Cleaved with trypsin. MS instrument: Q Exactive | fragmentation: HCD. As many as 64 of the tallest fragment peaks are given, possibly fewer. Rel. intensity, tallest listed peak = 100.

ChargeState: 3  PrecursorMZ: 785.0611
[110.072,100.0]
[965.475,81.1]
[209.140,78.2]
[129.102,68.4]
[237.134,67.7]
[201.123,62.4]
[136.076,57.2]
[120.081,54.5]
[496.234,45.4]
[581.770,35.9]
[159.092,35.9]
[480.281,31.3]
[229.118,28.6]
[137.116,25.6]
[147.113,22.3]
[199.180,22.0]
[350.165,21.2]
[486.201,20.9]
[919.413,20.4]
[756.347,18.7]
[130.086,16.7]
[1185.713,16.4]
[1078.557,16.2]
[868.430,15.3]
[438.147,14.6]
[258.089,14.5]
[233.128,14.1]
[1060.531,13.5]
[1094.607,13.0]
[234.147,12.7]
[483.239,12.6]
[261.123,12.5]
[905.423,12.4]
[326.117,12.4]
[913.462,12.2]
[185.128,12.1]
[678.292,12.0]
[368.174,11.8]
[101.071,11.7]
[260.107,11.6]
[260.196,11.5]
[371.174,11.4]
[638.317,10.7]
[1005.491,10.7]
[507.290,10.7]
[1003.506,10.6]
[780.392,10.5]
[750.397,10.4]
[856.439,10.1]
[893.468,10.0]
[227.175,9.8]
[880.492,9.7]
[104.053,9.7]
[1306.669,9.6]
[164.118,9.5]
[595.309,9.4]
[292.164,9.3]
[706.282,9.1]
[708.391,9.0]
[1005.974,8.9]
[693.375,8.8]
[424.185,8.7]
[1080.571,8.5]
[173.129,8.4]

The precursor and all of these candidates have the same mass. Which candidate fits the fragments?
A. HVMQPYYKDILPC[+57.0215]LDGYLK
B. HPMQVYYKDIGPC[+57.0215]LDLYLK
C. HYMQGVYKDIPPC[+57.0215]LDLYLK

A, i.e. HVMQPYYKDILPC[+57.0215]LDGYLK.

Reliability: high
Annotated peaks: {"immonium Q": 101.071, "immonium M": 104.053, "immonium H": 110.072, "y1-H2O": 129.102, "y1-NH3": 130.086, "immonium Y": 136.076, "y1": 147.113, "internal IL-CO": 199.180, "internal DI-CO": 201.123, "a2": 209.140, "internal IL": 227.175, "internal DI": 229.118, "internal PY-CO": 233.128, "b2": 237.134, "internal PC[+57.0215]": 258.089, "internal MQ": 260.107, "y2": 260.196, "internal PY": 261.123, "internal YK": 292.164, "b3-H2O": 350.165, "b3": 368.174, "internal LPC[+57.0215]": 371.174, "internal PYY": 424.185, "y4": 480.281, "y8(2+)": 483.239, "internal PC[+57.0215]LD": 486.201, "b4": 496.234, "b9(2+)": 581.770, "y5": 595.309, "b10(2+)": 638.317, "internal PC[+57.0215]LDGY": 706.282, "y6": 708.391, "b6": 756.347, "internal PYYKDI": 780.392, "y7": 868.430, "b7": 919.413, "y8": 965.475, "y9": 1078.557, "y11": 1306.669}